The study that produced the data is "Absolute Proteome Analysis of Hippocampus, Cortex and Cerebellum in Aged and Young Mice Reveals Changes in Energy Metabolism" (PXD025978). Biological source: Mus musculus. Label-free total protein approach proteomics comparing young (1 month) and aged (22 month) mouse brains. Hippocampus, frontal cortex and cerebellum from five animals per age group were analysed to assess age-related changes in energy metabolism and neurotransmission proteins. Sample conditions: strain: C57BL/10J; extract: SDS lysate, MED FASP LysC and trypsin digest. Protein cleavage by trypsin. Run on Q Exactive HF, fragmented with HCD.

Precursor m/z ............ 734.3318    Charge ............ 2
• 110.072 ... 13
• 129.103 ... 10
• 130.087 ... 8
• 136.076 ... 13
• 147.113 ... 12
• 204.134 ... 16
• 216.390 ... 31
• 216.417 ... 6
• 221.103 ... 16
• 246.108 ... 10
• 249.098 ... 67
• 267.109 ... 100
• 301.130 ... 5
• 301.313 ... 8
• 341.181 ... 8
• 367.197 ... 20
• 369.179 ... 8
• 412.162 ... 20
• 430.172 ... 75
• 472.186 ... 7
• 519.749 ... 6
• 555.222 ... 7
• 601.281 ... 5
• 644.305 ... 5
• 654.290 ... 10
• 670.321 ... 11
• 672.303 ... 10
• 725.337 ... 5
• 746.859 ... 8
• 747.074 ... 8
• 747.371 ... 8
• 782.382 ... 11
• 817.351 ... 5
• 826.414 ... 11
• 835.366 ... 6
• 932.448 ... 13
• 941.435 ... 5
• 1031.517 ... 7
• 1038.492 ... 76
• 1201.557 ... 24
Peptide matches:
1) EHYPN[Deamidated]GVCTVYGK, 0.98
Elemental formula: C65H94N16O21S | Theoretical neutral mass: 1466.6500 Da | Error: -0.7 ppm | Intensity explained: 74% | Bond coverage: 8 of 12 | Protein: F-actin-capping protein subunit alpha-2 (Capza2, P47754) | Position in protein: 134-146 | Precursor neutral mass: 1466.649 Da
Matched peaks:
110.07  H immonium
129.10  y1-H2O+
130.09  y1-NH3+
136.08  Y immonium
147.11  y1+
204.13  y2+
249.10  b2-H2O+
267.11  b2+
301.13  HY internal
367.20  y3+
369.18  PN[Deamidated]GV internal
412.16  b3-H2O+
430.17  b3+
472.19  PN[Deamidated]GVC internal
519.75  y10++
601.28  y11++
670.32  y6+
826.41  y8+
941.44  y9+
1038.49  y10+
1201.56  y11+